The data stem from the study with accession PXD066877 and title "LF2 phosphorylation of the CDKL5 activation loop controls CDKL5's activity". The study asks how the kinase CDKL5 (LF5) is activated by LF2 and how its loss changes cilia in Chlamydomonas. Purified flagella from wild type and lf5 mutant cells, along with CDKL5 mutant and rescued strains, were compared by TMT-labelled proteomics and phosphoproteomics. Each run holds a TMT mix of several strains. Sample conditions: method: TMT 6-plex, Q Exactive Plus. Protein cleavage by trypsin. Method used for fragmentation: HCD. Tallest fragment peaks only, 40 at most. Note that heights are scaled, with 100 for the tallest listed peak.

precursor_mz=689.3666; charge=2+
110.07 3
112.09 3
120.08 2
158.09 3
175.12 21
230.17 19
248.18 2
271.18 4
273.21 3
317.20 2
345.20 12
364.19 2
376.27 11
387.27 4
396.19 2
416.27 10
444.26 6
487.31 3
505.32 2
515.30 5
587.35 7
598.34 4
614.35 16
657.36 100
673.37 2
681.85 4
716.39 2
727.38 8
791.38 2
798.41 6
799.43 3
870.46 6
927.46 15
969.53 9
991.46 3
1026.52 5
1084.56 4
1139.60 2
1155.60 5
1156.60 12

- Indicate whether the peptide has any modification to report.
  Yes. The peptide carries the following: a TMT 6/10/11-plex tag on the N-terminus and oxidation on M4.

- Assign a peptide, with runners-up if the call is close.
  [TMT6plex]-DVAM[Oxidation]EAEVLR (0.99)

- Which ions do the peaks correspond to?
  [(657.36, "p-CH4SO++"), (175.12, "y1"), (230.17, "whole tag"), (927.46, "b7-CH4SO"), (345.20, "b1"), (416.27, "a2"), (969.53, "y9-CH4SO"), (727.38, "b5-CH4SO"), (587.35, "y5"), (870.46, "y8-CH4SO"), (444.26, "b2"), (798.41, "b6-CH4SO"), (515.30, "b3"), (1026.52, "b8-CH4SO"), (387.27, "y3"), (598.34, "b4-CH4SO"), (271.18, "y2-NH3"), (799.43, "y7-CH4SO"), (158.09, "y1-NH3"), (991.46, "b7"), (112.09, "imm. R-NH3"), (487.31, "a3"), (716.39, "y6"), (791.38, "b5"), (317.20, "a1"), (1139.60, "b9-CH4SO")]